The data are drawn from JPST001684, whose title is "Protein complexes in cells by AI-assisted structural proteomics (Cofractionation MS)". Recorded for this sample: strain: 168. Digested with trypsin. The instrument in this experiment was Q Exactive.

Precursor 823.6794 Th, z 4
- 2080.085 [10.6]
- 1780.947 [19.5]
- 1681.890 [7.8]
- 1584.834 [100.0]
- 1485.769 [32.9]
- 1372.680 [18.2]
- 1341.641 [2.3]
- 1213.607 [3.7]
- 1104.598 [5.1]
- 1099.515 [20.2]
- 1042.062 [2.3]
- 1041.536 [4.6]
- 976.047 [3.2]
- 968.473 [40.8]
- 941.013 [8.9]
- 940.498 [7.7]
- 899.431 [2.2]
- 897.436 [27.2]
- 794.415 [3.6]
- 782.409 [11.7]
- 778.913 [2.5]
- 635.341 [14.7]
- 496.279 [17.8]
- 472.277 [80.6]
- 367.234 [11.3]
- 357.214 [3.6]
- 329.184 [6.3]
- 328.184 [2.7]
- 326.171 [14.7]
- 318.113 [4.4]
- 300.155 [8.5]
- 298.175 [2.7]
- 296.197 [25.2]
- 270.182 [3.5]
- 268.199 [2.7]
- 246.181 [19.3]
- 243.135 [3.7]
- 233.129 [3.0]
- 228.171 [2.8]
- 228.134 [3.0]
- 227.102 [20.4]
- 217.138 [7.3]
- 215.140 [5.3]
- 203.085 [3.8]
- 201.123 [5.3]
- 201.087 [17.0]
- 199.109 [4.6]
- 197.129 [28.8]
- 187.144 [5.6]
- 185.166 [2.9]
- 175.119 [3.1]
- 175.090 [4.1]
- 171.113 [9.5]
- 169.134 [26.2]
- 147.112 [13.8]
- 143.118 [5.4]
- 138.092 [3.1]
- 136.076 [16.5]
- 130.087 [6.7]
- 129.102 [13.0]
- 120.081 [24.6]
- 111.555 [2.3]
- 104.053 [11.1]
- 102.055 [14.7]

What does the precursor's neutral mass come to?
3290.688 Da, obtained as 4 × (m/z − 1.00728).

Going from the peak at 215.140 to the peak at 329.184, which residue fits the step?
The gap amounts to 114.044; the matching residue is asparagine (N) at residue mass 114.043.

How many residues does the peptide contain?
It contains 28 residues.

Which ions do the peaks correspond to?
imm(E) 102.055, imm(M) 104.053, imm(F) 120.081, y1-H2O 129.102, y1-NH3 130.087, imm(Y) 136.076, int. VA-CO 143.118, y1 147.112, int. VA 171.113, int. MA-CO 175.090, a2 187.144, b2-H2O 197.129, int. PE-CO 199.109, int. AE 201.087, int. MA 203.085, b2 215.140, int. PE 227.102, int. IN 228.134, y2-H2O 228.171, int. EI 243.135, y2 246.181, int. VVA 270.182, int. VPV 296.197, int. VAE 300.155, int. MAD 318.113, int. PEV 326.171, int. DLV 328.184, b3 329.184, y3-H2O 357.214, int. PVVA 367.234, y4 472.277, int. PVVAE 496.279, y5 635.341, y6 782.409, y7 897.436, y8 968.473, y9 1099.515, y11 1341.641, b11 1372.680, b12 1485.769, b13 1584.834, b14 1681.890, b15 1780.947

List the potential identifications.
  TINIHRPFMFDLVPVVAEIMADFYPEVK [0.99]

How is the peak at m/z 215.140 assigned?
Identity of m/z 215.140: b2 - the first 2 residues (TI), charge 1+.

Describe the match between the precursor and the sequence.
m/z (calc) = 823.6791; error = +0.4 ppm.

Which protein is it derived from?
Alanine--tRNA ligase (alaS, O34526), residues 317 to 344.